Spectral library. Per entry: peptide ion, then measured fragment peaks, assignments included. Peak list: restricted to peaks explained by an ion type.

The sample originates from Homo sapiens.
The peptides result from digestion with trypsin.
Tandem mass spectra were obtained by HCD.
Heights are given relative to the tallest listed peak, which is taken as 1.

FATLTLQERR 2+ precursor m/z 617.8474
```text
112.087=0.14 (R-NH3 immonium)
120.081=0.57 (F immonium)
175.119=0.87 (y1)
187.144=0.18 (internal TL-CO)
191.118=0.40 (a2)
215.139=0.13 (internal TL)
219.113=0.47 (b2)
302.150=0.24 (b3-H2O)
313.209=0.18 (y2-H2O)
314.194=0.09 (y2-NH3)
320.161=0.48 (b3)
331.220=1.00 (y2)
351.206=0.04 (y5(2+))
401.731=0.09 (y6(2+))
415.233=0.13 (b4-H2O)
443.237=0.05 (y3-NH3)
458.271=0.14 (y7(2+))
500.285=0.10 (y8-NH3(2+))
508.794=0.29 (y8(2+))
516.281=0.13 (b5-H2O)
534.292=0.10 (b5)
544.320=0.16 (y9(2+))
571.293=0.25 (y4-NH3)
588.327=0.14 (y4)
608.843=0.71 (precursor-H2O(2+))
629.358=0.11 (b6-H2O)
684.378=0.31 (y5-NH3)
701.408=0.05 (y5)
785.425=0.73 (y6-NH3)
802.452=0.25 (y6)
898.511=0.30 (y7-NH3)
904.484=0.10 (b8)
999.559=0.36 (y8-NH3)
1016.593=0.09 (y8)
1060.582=0.41 (b9)
1070.594=0.08 (y9-NH3)
```
Probability correct: 99%

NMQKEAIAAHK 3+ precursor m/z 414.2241
```text
110.072=0.24 (H immonium)
129.103=0.18 (y1-H2O)
130.087=0.06 (y1-NH3)
147.114=0.12 (y1)
209.105=0.11 (internal AH)
213.628=0.10 (y4(2+))
218.097=0.22 (a2)
246.092=0.10 (b2)
260.109=0.06 (internal MQ)
266.163=0.20 (y2-H2O)
270.171=0.09 (y5(2+))
280.143=0.24 (internal AAH)
284.174=0.31 (y2)
351.669=0.05 (b6(2+))
355.211=0.27 (y3)
374.152=0.07 (b3)
393.229=0.05 (internal IAAH)
408.240=0.12 (y4-H2O)
426.249=1.00 (y4)
434.258=0.08 (y8(2+))
457.242=0.05 (internal QKEA)
485.221=0.09 (b4-NH3)
489.285=0.23 (y9-H2O(2+))
489.778=0.32 (y9-NH3(2+))
498.289=0.09 (y9(2+))
539.334=0.28 (y5)
563.810=0.19 (y10(2+))
610.370=0.21 (y6)
613.279=0.04 (b5-H2O)
614.267=0.13 (b5-NH3)
631.292=0.10 (b5)
685.305=0.10 (b6-NH3)
702.330=0.34 (b6)
721.402=0.06 (y7-H2O)
739.415=0.18 (y7)
867.513=0.08 (y8)
```
Probability correct: 99%

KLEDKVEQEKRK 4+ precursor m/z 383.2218
```text
102.054=0.21 (E immonium)
129.102=0.83 (y1-H2O)
147.113=0.08 (y1)
303.213=0.06 (y2)
354.207=0.09 (b3-NH3)
378.964=1.00 (precursor-NH3(4+))
379.214=0.82 (precursor-NH3(4+) 13C)
387.216=0.13 (y9(3+))
400.225=0.38 (y6-H2O(2+))
409.230=0.32 (y6(2+))
431.310=0.13 (y3)
458.763=0.63 (y7(2+))
461.929=0.07 (b11(3+))
467.926=0.48 (y11(3+))
469.228=0.10 (b4-NH3)
486.255=0.08 (b4)
522.805=0.10 (y8(2+))
560.357=0.09 (y4)
580.326=0.50 (y9(2+))
635.838=0.20 (y10-H2O(2+))
636.339=0.21 (y10-NH3(2+))
644.845=0.49 (y10(2+))
688.407=0.14 (y5)
817.453=0.15 (y6)
```
Probability correct: 99%

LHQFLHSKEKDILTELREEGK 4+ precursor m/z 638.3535
```text
110.073=0.31 (H immonium)
129.104=0.20 (y1-H2O)
204.136=0.30 (y2)
223.157=0.21 (a2)
251.152=1.00 (b2)
366.210=0.15 (y6(2+))
379.211=0.18 (b3)
481.255=0.13 (y8(2+))
492.939=0.09 (b12(3+))
526.282=0.11 (b4)
592.328=0.13 (y15(3+))
594.339=0.13 (y10(2+))
610.081=0.63 (y20(4+))
610.332=1.00 (y20(4+) 13C)
610.582=0.77 (y20(4+) 13C2)
633.850=0.10 (precursor-H2O(4+))
634.099=0.30 (precursor-NH3(4+))
634.350=0.34 (precursor-NH3(4+) 13C)
682.364=0.09 (b11(2+))
715.901=0.11 (y12(2+))
724.729=0.15 (y18(3+))
731.415=0.13 (y6)
738.907=0.08 (b12(2+))
767.420=0.58 (y19(3+))
780.426=0.16 (y13(2+))
783.093=0.09 (b19(3+))
783.429=0.15 (b19(3+) 13C)
813.108=0.09 (y20(3+))
844.472=0.09 (y14(2+))
860.450=0.11 (y7)
887.988=0.16 (y15(2+))
961.505=0.35 (y8)
1074.589=0.14 (y9)
```
Probability correct: 99%